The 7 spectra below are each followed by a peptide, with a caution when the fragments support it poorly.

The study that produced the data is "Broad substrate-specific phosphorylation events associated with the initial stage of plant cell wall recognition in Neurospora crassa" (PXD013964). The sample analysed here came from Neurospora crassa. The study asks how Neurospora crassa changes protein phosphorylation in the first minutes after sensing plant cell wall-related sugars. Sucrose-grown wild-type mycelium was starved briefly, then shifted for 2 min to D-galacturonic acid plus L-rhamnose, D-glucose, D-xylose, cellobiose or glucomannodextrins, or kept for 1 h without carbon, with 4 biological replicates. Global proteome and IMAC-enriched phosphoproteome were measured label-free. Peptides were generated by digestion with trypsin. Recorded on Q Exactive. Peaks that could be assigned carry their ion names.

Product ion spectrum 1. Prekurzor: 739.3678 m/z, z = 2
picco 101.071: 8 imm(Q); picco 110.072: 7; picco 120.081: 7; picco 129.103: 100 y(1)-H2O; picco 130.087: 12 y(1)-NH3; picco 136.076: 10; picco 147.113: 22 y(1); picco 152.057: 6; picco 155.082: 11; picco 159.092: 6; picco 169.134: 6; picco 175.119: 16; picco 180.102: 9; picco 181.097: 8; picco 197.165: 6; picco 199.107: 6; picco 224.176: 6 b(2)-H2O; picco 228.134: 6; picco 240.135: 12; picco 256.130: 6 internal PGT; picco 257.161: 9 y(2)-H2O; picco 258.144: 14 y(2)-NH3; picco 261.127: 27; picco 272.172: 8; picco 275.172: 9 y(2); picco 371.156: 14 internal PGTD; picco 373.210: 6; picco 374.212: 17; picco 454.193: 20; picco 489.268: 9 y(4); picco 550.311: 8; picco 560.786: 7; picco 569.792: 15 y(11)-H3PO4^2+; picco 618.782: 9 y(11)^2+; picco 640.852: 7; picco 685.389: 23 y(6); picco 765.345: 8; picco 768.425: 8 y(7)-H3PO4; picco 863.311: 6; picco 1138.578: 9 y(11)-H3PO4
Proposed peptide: KLPGTDT[+79.9663]PVDVQK (fairly confident, 95%) or KLPGT[+79.9663]DTPVDVQK (doubtful, 5%)
The site of the modification is ambiguous.
Chemical formula: C61H105N16O24P
Matched intensity: 55%
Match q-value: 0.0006
Organism: Neurospora crassa
Precursor neutral mass: 1476.721 Da

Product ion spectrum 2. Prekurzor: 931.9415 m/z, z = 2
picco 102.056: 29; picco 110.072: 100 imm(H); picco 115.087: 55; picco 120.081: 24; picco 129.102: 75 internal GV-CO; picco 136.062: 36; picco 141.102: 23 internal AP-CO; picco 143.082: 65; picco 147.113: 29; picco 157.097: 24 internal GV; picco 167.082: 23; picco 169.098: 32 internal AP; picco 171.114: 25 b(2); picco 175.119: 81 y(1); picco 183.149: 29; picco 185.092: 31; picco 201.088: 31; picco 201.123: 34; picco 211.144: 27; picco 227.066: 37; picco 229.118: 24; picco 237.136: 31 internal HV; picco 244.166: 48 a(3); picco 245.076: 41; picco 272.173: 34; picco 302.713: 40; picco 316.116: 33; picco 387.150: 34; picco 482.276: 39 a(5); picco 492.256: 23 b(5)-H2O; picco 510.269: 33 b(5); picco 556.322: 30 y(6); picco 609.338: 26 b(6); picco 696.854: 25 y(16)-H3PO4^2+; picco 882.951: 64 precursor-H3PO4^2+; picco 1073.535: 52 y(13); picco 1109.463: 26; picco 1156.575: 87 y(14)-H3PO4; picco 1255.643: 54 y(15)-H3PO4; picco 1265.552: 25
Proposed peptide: GLTTHVT[+79.9663]GGSTGSAPAGGVR (fairly confident, 85%)
Chemical formula: C73H124N25O30P
Matched intensity: 55%
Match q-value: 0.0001
Organism: Neurospora crassa
Precursor neutral mass: 1861.868 Da

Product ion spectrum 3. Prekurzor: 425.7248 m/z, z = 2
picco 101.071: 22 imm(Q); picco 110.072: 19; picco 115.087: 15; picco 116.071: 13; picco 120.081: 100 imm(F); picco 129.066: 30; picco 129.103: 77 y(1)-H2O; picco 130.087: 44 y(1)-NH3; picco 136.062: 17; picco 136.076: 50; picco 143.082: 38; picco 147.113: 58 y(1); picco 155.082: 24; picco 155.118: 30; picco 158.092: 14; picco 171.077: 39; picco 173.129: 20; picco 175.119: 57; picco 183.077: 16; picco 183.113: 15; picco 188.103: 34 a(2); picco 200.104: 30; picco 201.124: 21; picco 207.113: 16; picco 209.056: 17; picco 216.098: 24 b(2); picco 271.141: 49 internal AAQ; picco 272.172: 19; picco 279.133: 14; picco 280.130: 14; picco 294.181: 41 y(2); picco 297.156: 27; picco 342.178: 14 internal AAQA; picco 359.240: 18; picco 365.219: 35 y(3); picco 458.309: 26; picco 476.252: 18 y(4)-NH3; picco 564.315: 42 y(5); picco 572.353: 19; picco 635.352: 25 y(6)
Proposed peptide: NTAAQAFK (confident, 99%)
Chemical formula: C37H59N11O12
Matched intensity: 49%
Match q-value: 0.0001
Organism: Neurospora crassa
Precursor neutral mass: 849.435 Da

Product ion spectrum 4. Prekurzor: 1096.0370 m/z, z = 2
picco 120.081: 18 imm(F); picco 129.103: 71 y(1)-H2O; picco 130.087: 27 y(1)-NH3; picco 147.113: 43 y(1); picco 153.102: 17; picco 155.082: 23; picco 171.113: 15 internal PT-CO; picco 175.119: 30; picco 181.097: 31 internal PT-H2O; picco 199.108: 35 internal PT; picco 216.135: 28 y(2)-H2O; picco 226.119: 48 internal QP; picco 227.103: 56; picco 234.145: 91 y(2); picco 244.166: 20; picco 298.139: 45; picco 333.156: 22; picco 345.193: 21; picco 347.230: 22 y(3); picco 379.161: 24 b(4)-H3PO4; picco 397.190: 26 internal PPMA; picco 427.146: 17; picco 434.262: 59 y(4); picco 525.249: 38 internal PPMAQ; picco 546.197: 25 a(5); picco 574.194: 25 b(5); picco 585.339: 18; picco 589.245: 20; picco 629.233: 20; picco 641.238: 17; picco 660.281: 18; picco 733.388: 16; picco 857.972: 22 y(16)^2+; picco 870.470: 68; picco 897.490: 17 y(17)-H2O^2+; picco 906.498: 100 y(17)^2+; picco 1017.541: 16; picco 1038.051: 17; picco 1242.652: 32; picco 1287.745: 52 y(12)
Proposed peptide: [-17.0265]-QST[+79.9663]PPMAQPTRPVFGVSLSK (tentative, 55%) or [-17.0265]-QS[+79.9663]TPPMAQPTRPVFGVSLSK (doubtful, 30%)
The site of the modification is ambiguous.
Organism: Neurospora crassa
Precursor neutral mass: 2190.059 Da

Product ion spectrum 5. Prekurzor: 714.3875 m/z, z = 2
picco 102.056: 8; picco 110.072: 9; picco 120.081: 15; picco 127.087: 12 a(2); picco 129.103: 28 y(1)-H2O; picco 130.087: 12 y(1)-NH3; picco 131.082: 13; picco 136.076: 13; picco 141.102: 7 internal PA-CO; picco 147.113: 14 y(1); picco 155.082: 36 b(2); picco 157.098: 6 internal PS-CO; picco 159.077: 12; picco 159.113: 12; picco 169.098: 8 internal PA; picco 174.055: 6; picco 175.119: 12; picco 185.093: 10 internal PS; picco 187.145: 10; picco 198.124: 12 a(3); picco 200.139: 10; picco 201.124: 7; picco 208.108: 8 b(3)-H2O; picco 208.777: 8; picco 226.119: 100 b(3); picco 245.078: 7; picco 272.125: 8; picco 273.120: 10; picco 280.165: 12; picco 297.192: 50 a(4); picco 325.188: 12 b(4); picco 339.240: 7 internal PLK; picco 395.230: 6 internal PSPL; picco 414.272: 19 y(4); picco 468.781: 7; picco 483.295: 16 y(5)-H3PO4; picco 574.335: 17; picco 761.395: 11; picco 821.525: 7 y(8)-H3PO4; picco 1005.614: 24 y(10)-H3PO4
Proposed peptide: GPAVPSPLKS[+79.9663]PGLK (fairly confident, 95%)
Chemical formula: C62H107N16O20P
Matched intensity: 66%
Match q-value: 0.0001
Organism: Neurospora crassa
Precursor neutral mass: 1426.760 Da

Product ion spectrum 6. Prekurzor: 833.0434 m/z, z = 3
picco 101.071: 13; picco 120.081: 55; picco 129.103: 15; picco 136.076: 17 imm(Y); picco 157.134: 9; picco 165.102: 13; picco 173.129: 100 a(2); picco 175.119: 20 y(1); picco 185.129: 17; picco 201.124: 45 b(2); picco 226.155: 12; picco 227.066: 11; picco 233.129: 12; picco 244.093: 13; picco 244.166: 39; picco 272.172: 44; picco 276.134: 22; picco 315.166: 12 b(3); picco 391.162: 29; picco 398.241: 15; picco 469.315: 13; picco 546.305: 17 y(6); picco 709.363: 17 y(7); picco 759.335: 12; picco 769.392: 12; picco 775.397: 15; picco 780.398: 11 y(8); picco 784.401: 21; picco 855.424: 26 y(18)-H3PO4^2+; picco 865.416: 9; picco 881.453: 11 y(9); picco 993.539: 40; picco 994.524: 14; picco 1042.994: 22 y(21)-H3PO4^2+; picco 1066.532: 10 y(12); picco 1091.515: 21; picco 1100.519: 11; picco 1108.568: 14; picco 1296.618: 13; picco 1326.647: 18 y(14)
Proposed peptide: TVNPYDGSRT[+79.9663]PYGGATAYGGIGSR (tentative, 50%) or TVNPYDGS[+79.9663]RTPYGGATAYGGIGSR (doubtful, 35%)
The site of the modification is ambiguous.
Organism: Neurospora crassa
Precursor neutral mass: 2496.108 Da

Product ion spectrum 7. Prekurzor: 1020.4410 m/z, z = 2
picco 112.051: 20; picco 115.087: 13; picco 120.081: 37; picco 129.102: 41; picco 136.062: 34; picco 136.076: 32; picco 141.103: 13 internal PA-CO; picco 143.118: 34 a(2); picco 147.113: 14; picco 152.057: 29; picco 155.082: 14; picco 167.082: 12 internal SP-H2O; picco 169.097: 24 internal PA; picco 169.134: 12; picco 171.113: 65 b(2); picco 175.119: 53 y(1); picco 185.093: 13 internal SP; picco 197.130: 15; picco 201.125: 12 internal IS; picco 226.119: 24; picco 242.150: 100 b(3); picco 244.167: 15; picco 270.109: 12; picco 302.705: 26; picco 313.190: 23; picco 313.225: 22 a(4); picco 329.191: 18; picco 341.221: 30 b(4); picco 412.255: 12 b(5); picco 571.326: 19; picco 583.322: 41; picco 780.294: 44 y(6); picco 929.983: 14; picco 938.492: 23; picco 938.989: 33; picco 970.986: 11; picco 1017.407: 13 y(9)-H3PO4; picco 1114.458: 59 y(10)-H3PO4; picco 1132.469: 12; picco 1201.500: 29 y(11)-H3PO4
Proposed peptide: AVAVATDISPPAS[+79.9663]PC[+57.0215]GMC[+57.0215]R (leaning, 65%) or AVAVATDIS[+79.9663]PPASPC[+57.0215]GMC[+57.0215]R (doubtful, 30%)
The site of the modification is ambiguous.
Organism: Neurospora crassa
Precursor neutral mass: 2038.867 Da